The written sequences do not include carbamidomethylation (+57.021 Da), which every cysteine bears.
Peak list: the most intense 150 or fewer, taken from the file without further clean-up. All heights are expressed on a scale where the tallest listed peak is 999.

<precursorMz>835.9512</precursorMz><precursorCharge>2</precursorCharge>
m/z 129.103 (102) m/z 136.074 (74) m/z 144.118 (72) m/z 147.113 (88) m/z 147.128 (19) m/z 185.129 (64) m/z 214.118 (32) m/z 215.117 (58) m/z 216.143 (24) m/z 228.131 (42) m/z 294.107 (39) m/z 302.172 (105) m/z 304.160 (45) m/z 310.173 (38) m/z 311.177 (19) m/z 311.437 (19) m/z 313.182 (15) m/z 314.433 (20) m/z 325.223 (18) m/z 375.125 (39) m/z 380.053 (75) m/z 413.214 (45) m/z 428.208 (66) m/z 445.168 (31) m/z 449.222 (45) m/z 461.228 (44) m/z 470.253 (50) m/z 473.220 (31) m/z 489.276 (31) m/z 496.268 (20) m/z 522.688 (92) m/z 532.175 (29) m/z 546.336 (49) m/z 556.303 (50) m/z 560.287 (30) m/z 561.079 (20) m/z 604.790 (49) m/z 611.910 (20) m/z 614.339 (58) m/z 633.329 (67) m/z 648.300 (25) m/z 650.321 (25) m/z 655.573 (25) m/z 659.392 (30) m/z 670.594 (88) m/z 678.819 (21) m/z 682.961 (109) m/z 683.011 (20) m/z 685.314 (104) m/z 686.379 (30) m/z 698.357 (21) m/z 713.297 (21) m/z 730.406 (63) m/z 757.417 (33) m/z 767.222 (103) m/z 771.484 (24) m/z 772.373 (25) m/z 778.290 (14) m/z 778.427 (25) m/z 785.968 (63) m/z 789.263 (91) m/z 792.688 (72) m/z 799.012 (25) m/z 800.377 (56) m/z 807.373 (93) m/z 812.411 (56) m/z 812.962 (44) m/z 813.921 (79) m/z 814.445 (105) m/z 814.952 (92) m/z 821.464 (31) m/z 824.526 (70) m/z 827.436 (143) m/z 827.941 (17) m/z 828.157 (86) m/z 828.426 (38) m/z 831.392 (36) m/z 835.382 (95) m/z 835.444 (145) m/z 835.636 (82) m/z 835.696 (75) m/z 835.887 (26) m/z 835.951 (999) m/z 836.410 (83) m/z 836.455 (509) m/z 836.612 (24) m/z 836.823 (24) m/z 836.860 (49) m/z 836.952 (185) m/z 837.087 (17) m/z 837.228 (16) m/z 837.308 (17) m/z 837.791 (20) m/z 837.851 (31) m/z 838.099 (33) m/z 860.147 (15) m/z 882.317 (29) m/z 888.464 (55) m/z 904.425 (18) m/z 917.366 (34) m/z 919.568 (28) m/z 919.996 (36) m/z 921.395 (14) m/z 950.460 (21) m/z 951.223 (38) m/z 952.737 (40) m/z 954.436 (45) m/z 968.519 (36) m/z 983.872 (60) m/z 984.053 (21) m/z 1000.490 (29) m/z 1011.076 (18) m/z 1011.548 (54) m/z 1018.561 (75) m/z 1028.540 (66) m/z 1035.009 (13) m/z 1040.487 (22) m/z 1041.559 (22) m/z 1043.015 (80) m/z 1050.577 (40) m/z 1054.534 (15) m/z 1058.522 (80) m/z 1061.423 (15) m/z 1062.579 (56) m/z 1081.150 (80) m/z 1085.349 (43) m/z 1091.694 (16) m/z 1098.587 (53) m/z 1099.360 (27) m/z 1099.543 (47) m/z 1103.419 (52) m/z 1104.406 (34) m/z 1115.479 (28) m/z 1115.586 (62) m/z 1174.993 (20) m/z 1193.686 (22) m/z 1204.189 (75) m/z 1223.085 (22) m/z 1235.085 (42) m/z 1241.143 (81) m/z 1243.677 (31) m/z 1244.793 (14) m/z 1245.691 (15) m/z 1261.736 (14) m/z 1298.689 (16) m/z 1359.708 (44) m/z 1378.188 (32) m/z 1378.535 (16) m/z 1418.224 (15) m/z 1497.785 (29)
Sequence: [+43.0058]-GLVDKFPLFMAVYK, outside chance
Matched peaks: 136.074 Imm-Y | 147.113 y1 | 214.118 b2 | 310.173 y2 | 313.182 b3 | 428.208 b4 | 556.303 b5 | 827.436 p-NH3^2 | 827.941 p-NH3^2 isotope | 968.519 y8 | 1115.586 y9 | 1243.677 y10

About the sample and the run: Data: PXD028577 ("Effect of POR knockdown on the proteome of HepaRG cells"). Sample origin: Homo sapiens. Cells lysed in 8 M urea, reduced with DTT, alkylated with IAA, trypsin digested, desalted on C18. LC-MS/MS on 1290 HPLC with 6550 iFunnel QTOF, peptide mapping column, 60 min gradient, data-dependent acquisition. Sample conditions: strain: HepaRG; material: differentiated HepaRG cells; genotype: vector control. The digesting enzyme was trypsin. The experiment used 6550 iFunnel Q-TOF LC/MS as its mass spectrometer.